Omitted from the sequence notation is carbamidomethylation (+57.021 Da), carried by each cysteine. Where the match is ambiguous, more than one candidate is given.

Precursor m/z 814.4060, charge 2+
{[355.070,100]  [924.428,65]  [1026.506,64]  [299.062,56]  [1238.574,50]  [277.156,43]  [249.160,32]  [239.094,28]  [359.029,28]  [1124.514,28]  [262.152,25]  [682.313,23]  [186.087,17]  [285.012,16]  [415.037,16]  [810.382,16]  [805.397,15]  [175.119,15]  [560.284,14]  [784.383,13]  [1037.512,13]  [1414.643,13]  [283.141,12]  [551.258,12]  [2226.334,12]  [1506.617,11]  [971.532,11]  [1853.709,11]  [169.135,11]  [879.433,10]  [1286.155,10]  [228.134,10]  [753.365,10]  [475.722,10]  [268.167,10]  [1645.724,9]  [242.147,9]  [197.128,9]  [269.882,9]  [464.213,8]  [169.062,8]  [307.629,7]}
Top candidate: LYLNSLNQSAFDSR
Confidence: 0.99
PTMs: none
Formula: C71H110N20O24
Mass error: -1.7 ppm
Cleavages seen: 9 of 13
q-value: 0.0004
Neutral mass: 1626.797 Da
What each peak is: y1+ (175.119), y2+ (262.152), y6+ (682.313), y7+ (810.382), y8+ (924.428), y9+ (1037.512), y10+ (1124.514), y11+ (1238.574), b2+ (277.156), a2+ (249.160), parent-H2O++ (805.397)

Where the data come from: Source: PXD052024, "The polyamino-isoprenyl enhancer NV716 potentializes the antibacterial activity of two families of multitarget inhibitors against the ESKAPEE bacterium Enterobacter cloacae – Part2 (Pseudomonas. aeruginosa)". Species: Pseudomonas aeruginosa BWHPSA046. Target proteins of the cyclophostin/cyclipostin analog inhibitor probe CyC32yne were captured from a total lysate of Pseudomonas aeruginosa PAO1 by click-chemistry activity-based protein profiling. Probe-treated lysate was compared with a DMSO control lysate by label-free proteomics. Recorded for this sample: strain: PAO1; material: total cell lysate; extract: streptavidin enrichment of desthiobiotin-clicked proteins. Digested with trypsin. Which instrument? Q Exactive Plus. Charge deconvolution was applied to those fragments whose charge was readable.